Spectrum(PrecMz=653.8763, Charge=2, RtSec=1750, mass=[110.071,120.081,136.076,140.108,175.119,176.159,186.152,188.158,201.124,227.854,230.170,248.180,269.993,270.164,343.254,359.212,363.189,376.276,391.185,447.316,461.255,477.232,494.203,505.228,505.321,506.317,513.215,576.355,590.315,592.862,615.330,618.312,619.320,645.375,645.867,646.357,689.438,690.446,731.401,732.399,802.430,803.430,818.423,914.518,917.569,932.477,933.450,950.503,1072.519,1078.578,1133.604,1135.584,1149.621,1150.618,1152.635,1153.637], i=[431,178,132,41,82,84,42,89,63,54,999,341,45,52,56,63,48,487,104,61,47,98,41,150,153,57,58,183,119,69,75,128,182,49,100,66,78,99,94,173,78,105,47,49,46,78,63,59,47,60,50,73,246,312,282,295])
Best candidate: [TMT6plex]-C[Carbamidomethyl]N[Deamidated]LLAEK[TMT6plex]
How sure: 99%
Elemental formula: C51[13C]8H101N11[15N]2O17S; Calculated monoisotopic mass: 1305.7368 Da; Precursor mass error: +0.9 ppm; Matched intensity: 35%; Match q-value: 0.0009; Residues whose order the peaks leave open: C1-N2
Peak assignments: 376.276 [y1+], 505.321 [y2+], 576.355 [y3+], 689.438 [y4+], 505.228 [b2+], 618.312 [b3+], 731.401 [b4+], 802.430 [b5+], 477.232 [a2+], 590.315 [a3+], 230.170 [cleaved tag]

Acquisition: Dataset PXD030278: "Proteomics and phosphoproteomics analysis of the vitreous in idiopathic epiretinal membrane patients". Sample organism: Homo sapiens. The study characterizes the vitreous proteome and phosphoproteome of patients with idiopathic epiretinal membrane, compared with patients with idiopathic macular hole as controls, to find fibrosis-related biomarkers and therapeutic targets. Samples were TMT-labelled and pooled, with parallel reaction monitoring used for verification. Experimental condition: material: vitreous humor. For digestion, trypsin was used. Instrument: Orbitrap Exploris 480, HCD.